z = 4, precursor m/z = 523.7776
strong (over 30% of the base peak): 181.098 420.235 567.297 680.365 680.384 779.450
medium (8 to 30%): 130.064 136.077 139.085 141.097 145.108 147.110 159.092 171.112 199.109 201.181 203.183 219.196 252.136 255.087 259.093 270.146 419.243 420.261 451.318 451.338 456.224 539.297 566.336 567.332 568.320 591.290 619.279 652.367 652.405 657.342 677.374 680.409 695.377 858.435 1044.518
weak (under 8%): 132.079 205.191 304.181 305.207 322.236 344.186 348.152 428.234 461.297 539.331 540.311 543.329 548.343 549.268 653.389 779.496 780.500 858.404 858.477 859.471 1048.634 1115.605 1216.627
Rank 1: [iTRAQ8plex]-DFLVPTAWYEDK[iTRAQ8plex] - high
Monoisotopic mass: 2091.1138 Da
Error: -15.5 ppm
Bonds covered: 10 of 11
Annotation:
420.235	b1
567.297	b2
779.450	b4
680.384	b3
136.077	Y immonium
539.297	a2
159.092	W immonium
566.336	y2
695.377	y3
451.318	y1
677.374	y3-H2O
657.342	y8²⁺
652.405	a3
1044.518	y5
858.435	y4
619.279	int. PTAWY
305.207	tag ion
858.477	b5-H2O
549.268	y6-H2O²⁺
1216.627	y7

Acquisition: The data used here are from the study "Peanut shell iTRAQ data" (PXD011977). The biological material was derived from Arachis hypogaea. Conditions of this sample: run type: fraction series; material: shell; extract: high-pH reversed-phase peptide fraction; itraq channels: mixed treatment conditions. enzyme=trypsin. Recorded on TripleTOF 5600.